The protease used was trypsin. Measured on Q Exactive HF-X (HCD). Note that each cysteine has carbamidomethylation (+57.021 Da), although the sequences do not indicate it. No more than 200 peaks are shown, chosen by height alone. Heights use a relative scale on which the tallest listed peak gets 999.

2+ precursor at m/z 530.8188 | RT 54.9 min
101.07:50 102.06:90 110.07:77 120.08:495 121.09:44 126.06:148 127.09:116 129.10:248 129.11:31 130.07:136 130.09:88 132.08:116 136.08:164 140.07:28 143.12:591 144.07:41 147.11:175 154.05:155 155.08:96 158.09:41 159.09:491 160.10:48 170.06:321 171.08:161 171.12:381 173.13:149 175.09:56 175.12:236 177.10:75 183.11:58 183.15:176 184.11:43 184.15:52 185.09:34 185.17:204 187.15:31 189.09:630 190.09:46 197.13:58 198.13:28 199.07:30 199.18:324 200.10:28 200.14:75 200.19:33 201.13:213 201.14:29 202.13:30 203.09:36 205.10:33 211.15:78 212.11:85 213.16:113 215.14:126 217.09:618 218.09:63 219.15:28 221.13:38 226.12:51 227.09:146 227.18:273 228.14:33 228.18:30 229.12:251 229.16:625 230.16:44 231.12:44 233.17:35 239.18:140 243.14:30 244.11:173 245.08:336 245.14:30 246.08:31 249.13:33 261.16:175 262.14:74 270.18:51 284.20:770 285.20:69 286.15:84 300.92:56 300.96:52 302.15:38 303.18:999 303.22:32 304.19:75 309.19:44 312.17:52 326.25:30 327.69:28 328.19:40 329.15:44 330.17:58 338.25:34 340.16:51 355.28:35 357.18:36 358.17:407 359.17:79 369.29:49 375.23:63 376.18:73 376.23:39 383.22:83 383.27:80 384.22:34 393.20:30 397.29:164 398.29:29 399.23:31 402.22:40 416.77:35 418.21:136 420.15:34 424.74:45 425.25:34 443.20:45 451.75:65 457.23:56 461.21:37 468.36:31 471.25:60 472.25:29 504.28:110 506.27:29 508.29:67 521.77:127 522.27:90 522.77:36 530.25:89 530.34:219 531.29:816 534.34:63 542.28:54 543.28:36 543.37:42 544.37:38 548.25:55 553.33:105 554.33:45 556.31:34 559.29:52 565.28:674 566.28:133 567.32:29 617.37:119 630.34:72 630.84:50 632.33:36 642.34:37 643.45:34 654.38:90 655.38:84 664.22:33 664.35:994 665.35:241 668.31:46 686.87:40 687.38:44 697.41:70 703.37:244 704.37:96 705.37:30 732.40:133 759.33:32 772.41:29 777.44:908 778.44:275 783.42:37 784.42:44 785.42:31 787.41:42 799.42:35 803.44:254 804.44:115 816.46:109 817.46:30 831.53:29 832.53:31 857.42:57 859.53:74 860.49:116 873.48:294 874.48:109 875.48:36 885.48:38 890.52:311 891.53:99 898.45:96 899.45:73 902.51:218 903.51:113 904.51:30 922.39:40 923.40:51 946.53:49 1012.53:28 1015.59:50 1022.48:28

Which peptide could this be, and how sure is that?
GIILVFDQR - 99%

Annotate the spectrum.
175.12 y1+, 303.18 y2+, 418.21 y3+, 565.28 y4+, 664.35 y5+, 777.44 y6+, 890.52 y7+, 171.12 b2+, 284.20 b3+, 397.29 b4+, 158.09 y1-NH3+, 548.25 y4-NH3+, 143.12 a2+, 369.29 a4+, 326.25 internal-ILV, 101.07 Q immonium, 120.08 F immonium, 129.11 R immonium, 121.09 F immonium isotope, 285.20 b3+ isotope, 304.19 y2+ isotope, 398.29 b4+ isotope, 566.28 y4+ isotope, 665.35 y5+ isotope, 778.44 y6+ isotope, 891.53 y7+ isotope

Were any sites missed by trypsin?
No missed cleavages.

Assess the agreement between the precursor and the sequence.
Since the calculated m/z is 530.8111, the error works out to +14.5 ppm.

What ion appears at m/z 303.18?
m/z 303.18 represents y2+, namely the last 2 residues (QR), charge 1+.